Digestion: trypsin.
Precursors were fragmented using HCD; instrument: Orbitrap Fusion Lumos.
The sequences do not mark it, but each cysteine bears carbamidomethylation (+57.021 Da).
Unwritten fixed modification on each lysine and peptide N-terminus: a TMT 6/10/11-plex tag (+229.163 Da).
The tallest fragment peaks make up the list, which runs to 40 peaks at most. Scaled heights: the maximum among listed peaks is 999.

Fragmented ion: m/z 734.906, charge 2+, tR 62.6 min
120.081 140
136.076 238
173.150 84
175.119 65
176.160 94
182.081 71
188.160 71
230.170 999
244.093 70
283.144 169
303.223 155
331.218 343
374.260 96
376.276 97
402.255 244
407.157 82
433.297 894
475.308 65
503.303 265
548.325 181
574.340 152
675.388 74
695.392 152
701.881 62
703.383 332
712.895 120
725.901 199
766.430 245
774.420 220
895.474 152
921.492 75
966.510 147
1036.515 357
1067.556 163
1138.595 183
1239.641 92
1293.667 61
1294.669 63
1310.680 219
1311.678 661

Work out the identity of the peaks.
376.276 is y1 +K; 433.297 is y2 +G; 548.325 is y3 +D; 695.392 is y4 +F; 766.430 is y5 +A; 895.474 is y6 +E; 966.510 is y7 +A; 1067.556 is y8 +T; 1138.595 is y9 +A; 331.218 is b1 +T; 402.255 is b2 +A; 503.303 is b3 +T; 574.340 is b4 +A; 703.383 is b5 +E; 774.420 is b6 +A; 921.492 is b7 +F; 1036.515 is b8 +D; 303.223 is a1; 374.260 is a2; 475.308 is a3; 675.388 is a5; 725.901 is parent-H2O(2+); 120.081 is Imm-F; 230.170 is whole tag

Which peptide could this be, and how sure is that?
TATAEAFDGK - 99%

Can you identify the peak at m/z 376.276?
m/z 376.276 is labelled y1, which refers to the last residue (K), charge 1+.

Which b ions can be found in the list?
b1, b2, b3, b4, b5, b6, b7 and b8.

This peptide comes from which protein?
Chromosomal replication initiator protein DnaA (dnaA, Q31P89), residues 51 to 60; number of other genes with the same peptide: 1.